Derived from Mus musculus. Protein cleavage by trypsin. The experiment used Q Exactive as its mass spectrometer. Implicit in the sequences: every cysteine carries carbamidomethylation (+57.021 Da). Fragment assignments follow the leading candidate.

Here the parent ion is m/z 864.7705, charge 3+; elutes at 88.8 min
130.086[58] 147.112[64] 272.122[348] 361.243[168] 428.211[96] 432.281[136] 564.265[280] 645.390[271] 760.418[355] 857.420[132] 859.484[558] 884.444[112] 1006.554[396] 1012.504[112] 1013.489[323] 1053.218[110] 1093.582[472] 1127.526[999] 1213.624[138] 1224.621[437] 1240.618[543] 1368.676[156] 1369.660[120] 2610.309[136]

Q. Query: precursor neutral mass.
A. 2591.290 Da, obtained as 3 × (m/z − 1.00728).

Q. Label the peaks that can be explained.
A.
y1 +K 147.11
y3 +TL 361.24
y4 +A 432.28
y6 +NV 645.39
y7 +D 760.42
y8 +V 859.48
y9 +F 1006.55
y10 +S 1093.58
y11 +M 1224.62
b3 +DGV 272.12
b8 884.44
b9 +E 1013.49
b10 +N 1127.53
b10^2 564.27
b11 +L 1240.62
b12 +Q 1368.68
y1-17 130.09
internal VDNV 428.21

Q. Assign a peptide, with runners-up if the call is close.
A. DGVLLRDDENLQMSFVDNVATLK (confidence 99%)